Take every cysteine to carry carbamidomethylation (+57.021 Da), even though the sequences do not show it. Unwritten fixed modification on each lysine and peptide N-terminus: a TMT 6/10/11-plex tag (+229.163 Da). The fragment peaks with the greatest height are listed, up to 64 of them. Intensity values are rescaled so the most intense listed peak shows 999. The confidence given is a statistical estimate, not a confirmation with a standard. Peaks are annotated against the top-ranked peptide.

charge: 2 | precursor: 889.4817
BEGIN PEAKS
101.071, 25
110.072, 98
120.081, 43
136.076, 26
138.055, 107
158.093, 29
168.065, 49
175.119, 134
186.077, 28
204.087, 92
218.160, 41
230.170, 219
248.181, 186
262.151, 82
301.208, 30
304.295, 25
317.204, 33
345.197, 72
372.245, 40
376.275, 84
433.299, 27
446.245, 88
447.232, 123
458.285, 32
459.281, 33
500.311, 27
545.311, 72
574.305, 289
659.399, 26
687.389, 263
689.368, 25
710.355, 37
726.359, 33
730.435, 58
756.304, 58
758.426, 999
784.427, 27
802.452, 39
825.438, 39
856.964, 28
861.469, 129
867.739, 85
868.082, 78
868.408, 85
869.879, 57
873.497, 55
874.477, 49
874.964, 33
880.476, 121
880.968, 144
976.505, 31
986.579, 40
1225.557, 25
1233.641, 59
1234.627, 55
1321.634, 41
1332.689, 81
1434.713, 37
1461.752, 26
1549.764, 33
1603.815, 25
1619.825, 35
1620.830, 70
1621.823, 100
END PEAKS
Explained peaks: 175.119 y(1), 262.151 y(2), 976.505 y(9), 1233.641 y(12), 1461.752 y(14), 317.204 b(1), 446.245 b(2), 545.311 b(3), 689.368 b(5), 802.452 b(6), 873.497 b(7), 986.579 b(8), 1603.815 b(14), 158.093 y(1)-NH3, 784.427 b(6)-H2O, 880.476 precursor-H2O²⁺, 880.968 precursor-NH3²⁺, 101.071 imm(Q), 230.170 intact tag
Plausible peptides:
* SEVGSLALQSVSESR	secure
Modified residues: only the fixed ones
Calculated monoisotopic mass: 1776.9420 Da
Precursor error: +3.8 ppm
Explained intensity: 24%
Cleavages seen: 9 of 14
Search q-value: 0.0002
Protein's organism: Rattus norvegicus

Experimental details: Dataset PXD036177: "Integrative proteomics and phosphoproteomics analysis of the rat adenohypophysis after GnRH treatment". Organism of origin: Rattus norvegicus. Conditions of this sample: material: adenohypophysis; multiplexed conditions: negative control and GnRH (gonadorelin) treated. For digestion, trypsin was used. Instrument = Q Exactive HF; fragmentation = HCD.